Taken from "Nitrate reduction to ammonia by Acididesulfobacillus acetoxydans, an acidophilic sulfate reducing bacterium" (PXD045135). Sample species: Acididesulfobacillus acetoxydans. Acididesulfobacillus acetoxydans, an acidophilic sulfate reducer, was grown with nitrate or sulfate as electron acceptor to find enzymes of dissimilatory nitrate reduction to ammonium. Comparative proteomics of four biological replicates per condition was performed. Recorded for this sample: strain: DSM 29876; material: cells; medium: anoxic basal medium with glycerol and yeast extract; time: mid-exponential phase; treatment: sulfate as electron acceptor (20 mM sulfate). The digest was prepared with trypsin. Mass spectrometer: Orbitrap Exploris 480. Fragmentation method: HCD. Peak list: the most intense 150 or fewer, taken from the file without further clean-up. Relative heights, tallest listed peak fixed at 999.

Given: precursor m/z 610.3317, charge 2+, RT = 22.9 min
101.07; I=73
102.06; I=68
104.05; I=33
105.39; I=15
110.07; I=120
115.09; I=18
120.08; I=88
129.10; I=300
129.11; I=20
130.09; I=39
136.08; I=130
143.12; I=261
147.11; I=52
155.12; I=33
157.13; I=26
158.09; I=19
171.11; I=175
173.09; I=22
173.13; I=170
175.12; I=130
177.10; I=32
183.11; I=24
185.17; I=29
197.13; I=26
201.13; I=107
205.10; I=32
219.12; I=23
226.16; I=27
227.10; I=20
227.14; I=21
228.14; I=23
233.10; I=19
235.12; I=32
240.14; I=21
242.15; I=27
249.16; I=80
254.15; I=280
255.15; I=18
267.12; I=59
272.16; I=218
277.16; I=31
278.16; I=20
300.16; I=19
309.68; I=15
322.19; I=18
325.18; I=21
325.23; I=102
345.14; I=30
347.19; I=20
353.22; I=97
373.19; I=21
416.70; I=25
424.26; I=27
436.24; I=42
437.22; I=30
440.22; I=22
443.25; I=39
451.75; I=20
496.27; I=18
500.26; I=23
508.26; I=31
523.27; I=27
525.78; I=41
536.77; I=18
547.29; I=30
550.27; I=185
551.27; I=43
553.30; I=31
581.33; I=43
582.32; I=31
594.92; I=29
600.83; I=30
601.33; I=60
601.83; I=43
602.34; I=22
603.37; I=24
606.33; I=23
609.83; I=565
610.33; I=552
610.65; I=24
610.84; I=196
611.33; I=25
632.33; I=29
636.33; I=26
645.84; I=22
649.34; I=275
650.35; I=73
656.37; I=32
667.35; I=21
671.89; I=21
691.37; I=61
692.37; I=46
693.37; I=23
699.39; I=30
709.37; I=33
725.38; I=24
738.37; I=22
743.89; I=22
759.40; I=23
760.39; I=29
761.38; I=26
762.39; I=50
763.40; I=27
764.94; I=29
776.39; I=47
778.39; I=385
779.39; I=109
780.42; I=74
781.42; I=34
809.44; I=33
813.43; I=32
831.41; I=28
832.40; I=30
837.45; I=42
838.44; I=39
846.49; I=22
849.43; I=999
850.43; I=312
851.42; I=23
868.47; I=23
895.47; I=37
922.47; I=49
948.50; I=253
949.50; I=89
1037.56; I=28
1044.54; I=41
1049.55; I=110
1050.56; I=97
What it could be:
1) GLTVAEVNGGFR (very strong)
Error: +10.8 ppm
Intensity explained: 58%
Bond coverage: 9 of 11
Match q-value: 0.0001
Source protein: Segregation and condensation protein B (scpB, A0A8S0WGP9)
Observed mass: 1218.649 Da
Fragment assignments: 102.06 is imm E | 120.08 is imm F | 129.11 is imm R | 143.12 is a2 | 158.09 is y1-NH3 | 171.11 is b2 | 173.13 is internal TV-CO | 175.12 is y1 | 177.10 is internal GF-CO | 183.11 is internal TV-H2O | 201.13 is internal TV | 205.10 is internal GF | 254.15 is b3-H2O | 255.15 is b3-H2O isotope | 272.16 is b3 | 300.16 is internal VAE | 322.19 is y2 | 353.22 is b4-H2O | 416.70 is y8-NH3++ | 424.26 is b5-H2O | 436.24 is y4 | 550.27 is y5 | 551.27 is y5 isotope | 553.30 is b6-H2O | 601.33 is precursor-H2O++ | 601.83 is precursor-H2O++ isotope | 610.33 is precursor++ | 649.34 is y6 | 650.35 is y6 isotope | 778.39 is y7 | 779.39 is y7 isotope | 831.41 is y8-H2O | 832.40 is y8-NH3 | 849.43 is y8 | 850.43 is y8 isotope | 948.50 is y9 | 949.50 is y9 isotope | 1049.55 is y10 | 1050.56 is y10 isotope